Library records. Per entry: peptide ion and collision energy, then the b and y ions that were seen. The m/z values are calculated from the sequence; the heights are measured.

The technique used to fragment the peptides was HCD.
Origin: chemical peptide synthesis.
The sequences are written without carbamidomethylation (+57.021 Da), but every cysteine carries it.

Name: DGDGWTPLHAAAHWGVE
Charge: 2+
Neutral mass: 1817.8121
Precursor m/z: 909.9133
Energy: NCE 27
148.060, 29 <y1>
247.129, 13 <y2>
345.104, 6 <b4>
490.230, 34 <y4>
531.183, 18 <b5>
594.301, 28 <y11^2>
627.289, 23 <y5>
632.231, 36 <b6>
644.825, 23 <y12^2>
665.302, 44 <b13^2>
737.865, 11 <y13^2>
758.342, 36 <b14^2>
766.376, 34 <y14^2>
769.363, 10 <y7>
786.853, 77 <b15^2>
836.387, 100 <b16^2>
840.400, 29 <y8>
852.400, 65 <y16^2>
977.459, 20 <y9>
979.427, 10 <b9>
1121.501, 11 <b11>
1187.596, 75 <y11>
1192.538, 18 <b12>
1288.643, 16 <y12>
1329.597, 13 <b13>

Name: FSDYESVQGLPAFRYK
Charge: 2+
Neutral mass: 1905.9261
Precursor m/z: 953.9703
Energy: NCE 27
147.113, 3 <y1>
235.108, 3 <b2>
310.176, 4 <y2>
350.135, 15 <b3>
466.277, 9 <y3>
513.198, 7 <b4>
613.346, 6 <y4>
633.354, 7 <y11^2>
642.241, 11 <b5>
684.383, 3 <y5>
697.875, 4 <y12^2>
729.273, 6 <b6>
779.407, 18 <y13^2>
781.436, 100 <y6>
828.341, 5 <b7>
836.920, 8 <y14^2>
880.436, 6 <y15^2>
894.520, 9 <y7>
951.541, 50 <y8>
956.400, 3 <b8>
1013.421, 5 <b9>
1079.600, 41 <y9>
1126.505, 8 <b10>
1178.668, 11 <y10>
1265.700, 21 <y11>
1394.743, 8 <y12>

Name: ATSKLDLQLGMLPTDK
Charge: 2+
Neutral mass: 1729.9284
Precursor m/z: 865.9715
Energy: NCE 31
147.113, 8 <y1>
173.092, 5 <b2>
262.140, 8 <y2>
460.240, 100 <y4>
501.303, 15 <b5>
573.324, 21 <y5>
616.330, 17 <b6>
704.365, 6 <y6>
729.414, 6 <b7>
736.413, 7 <y13^2>
761.386, 24 <y7>
779.929, 8 <y14^2>
857.473, 29 <b8>
874.470, 18 <y8>
1002.529, 14 <y9>
1115.613, 17 <y10>
1158.619, 17 <b11>
1230.640, 32 <y11>
1271.703, 13 <b12>
1343.724, 19 <y12>

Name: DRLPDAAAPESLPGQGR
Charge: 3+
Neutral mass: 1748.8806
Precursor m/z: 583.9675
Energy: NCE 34
175.119, 3 <y1>
232.140, 1 <y2>
257.640, 12 <y5^2>
272.135, 2 <b2>
334.672, 2 <b6^2>
370.190, 7 <b7^2>
385.219, 2 <b3>
405.709, 3 <b8^2>
417.220, 10 <y4>
454.235, 5 <b9^2>
470.746, 12 <y9^2>
514.273, 100 <y5>
597.299, 15 <b5>
627.357, 7 <y6>
668.336, 19 <b6>
714.389, 32 <y7>
739.373, 35 <b7>
810.410, 60 <b8>
843.432, 12 <y8>
940.485, 34 <y9>
1011.522, 2 <y10>
1036.506, 4 <b10>
1123.538, 6 <b11>
1236.622, 2 <b12>

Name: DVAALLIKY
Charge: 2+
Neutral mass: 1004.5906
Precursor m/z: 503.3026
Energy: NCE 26
182.081, 16 <y1>
215.103, 73 <b2>
286.140, 33 <b3>
310.176, 36 <y2>
325.218, 2 <y5^2>
357.177, 23 <b4>
396.255, 3 <y7^2>
412.766, 1 <b8^2>
423.260, 16 <y3>
445.789, 1 <y8^2>
470.261, 16 <b5>
536.344, 19 <y4>
583.345, 23 <b6>
649.428, 25 <y5>
696.429, 8 <b7>
720.465, 29 <y6>
791.503, 100 <y7>

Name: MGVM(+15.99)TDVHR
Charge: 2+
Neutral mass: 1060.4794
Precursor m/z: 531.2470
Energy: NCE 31
175.119, 33 <y1>
189.069, 60 <b2>
288.138, 44 <b3>
312.178, 30 <y2>
387.682, 52 <y6^2>
411.246, 39 <y3>
435.173, 14 <b4>
437.216, 32 <y7^2>
465.727, 53 <y8^2>
526.273, 35 <y4>
627.321, 100 <y5>
651.248, 5 <b6>
774.356, 80 <y6>
873.425, 7 <y7>
887.375, 4 <b8>
930.446, 44 <y8>

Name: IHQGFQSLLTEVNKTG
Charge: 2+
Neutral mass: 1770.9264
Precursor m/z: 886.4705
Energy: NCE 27
251.150, 100 <b2>
305.182, 15 <y3>
379.209, 54 <b3>
419.225, 23 <y4>
436.230, 8 <b4>
518.293, 15 <y5>
583.299, 15 <b5>
627.828, 15 <b11^2>
647.336, 8 <y6>
711.357, 15 <b6>
748.384, 15 <y7>
761.399, 15 <y14^2>
829.928, 62 <y15^2>
848.954, 46 <b15^2>
861.468, 15 <y8>
911.473, 23 <b8>
1024.557, 31 <b9>
1061.584, 15 <y10>
1125.605, 15 <b10>
1189.642, 15 <y11>
1254.648, 23 <b11>
1353.716, 46 <b12>
1393.732, 46 <y13>
1467.759, 23 <b13>
1521.791, 38 <y14>

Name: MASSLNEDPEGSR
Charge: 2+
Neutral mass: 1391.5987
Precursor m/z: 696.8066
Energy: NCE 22
175.119, 4 <y1>
203.085, 26 <b2>
290.117, 13 <b3>
319.172, 11 <y3>
377.149, 7 <b4>
448.215, 2 <y4>
490.233, 20 <b5>
508.736, 4 <y9^2>
545.268, 72 <y5>
552.252, 4 <y10^2>
595.768, 57 <y11^2>
604.276, 9 <b6>
631.286, 15 <y12^2>
660.295, 52 <y6>
733.319, 11 <b7>
789.337, 37 <y7>
848.345, 28 <b8>
903.380, 100 <y8>
1016.464, 24 <y9>
1074.441, 4 <b10>
1103.496, 24 <y10>
1190.528, 30 <y11>
1261.566, 4 <y12>

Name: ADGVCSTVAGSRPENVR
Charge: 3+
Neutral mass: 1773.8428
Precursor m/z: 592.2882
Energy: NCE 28
187.071, 4 <b2>
244.093, 9 <b3>
343.161, 4 <b4>
457.744, 3 <y8^2>
493.262, 5 <y9^2>
542.797, 5 <y10^2>
593.320, 9 <y11^2>
636.836, 30 <y12^2>
716.852, 100 <y13^2>
766.386, 4 <y14^2>
794.897, 17 <y15^2>
852.410, 3 <y16^2>

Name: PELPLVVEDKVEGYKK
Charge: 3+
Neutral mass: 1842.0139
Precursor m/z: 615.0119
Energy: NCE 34
147.113, 26 <y1>
227.103, 100 <b2>
275.208, 10 <y2>
340.187, 33 <b3>
362.205, 2 <y6^2>
426.253, 2 <y7^2>
437.239, 5 <b4>
438.271, 2 <y3>
483.766, 4 <y8^2>
495.293, 12 <y4>
548.288, 3 <y9^2>
550.324, 11 <b5>
597.822, 6 <y10^2>
624.335, 11 <y5>
647.356, 11 <y11^2>
649.392, 11 <b6>
703.898, 6 <y12^2>
723.404, 10 <y6>
752.424, 39 <y13^2>
808.967, 9 <y14^2>
851.499, 7 <y7>
873.488, 4 <y15^2>
966.525, 8 <y8>
1095.568, 11 <y9>
1194.636, 16 <y10>
1293.705, 6 <y11>
1406.789, 1 <y12>
1503.842, 2 <y13>

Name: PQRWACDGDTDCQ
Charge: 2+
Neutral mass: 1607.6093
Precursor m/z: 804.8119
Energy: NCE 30
147.076, 69 <y1>
226.119, 19 <b2>
307.107, 97 <y2>
382.220, 41 <b3>
422.134, 14 <y3>
457.701, 14 <b7^2>
523.182, 11 <y4>
543.725, 40 <b9^2>
568.299, 17 <b4>
594.249, 13 <b10^2>
639.336, 45 <b5>
651.762, 97 <b11^2>
695.230, 8 <y6>
731.777, 27 <b12^2>
799.367, 19 <b6>
914.394, 70 <b7>
970.288, 5 <y8>
971.415, 18 <b8>
1041.325, 4 <y9>
1086.442, 74 <b9>
1187.490, 23 <b10>
1302.517, 100 <b11>
1383.505, 12 <y11>
1462.547, 9 <b12>

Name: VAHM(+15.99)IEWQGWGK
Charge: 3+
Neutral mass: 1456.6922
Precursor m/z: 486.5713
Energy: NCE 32
147.113, 15 <y1>
171.113, 3 <b2>
204.134, 54 <y2>
228.107, 3 <b4^2>
284.649, 2 <b5^2>
308.172, 26 <b3>
349.171, 7 <b6^2>
381.190, 2 <y6^2>
390.214, 19 <y3>
442.210, 7 <b7^2>
447.235, 100 <y4>
455.207, 41 <b4>
568.291, 37 <b5>
575.294, 27 <y5>
644.301, 2 <y10^2>
679.819, 3 <y11^2>
697.334, 49 <b6>
761.373, 33 <y6>
883.413, 5 <b7>
890.416, 4 <y7>
1003.500, 2 <y8>

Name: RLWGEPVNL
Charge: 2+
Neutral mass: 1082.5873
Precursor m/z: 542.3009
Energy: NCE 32
132.102, 13 <y1>
246.145, 20 <y2>
270.192, 3 <b2>
321.672, 2 <b5^2>
370.198, 5 <b6^2>
442.266, 6 <y4>
456.272, 7 <b3>
513.293, 7 <b4>
642.336, 100 <b5>
739.389, 8 <b6>
838.457, 44 <b7>
952.500, 15 <b8>

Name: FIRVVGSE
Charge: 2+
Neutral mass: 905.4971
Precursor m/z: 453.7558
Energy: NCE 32
148.060, 100 <y1>
235.092, 36 <y2>
292.114, 8 <y3>
417.261, 33 <b3>
516.329, 27 <b4>
615.398, 43 <b5>
646.352, 61 <y6>
672.419, 66 <b6>
759.451, 54 <b7>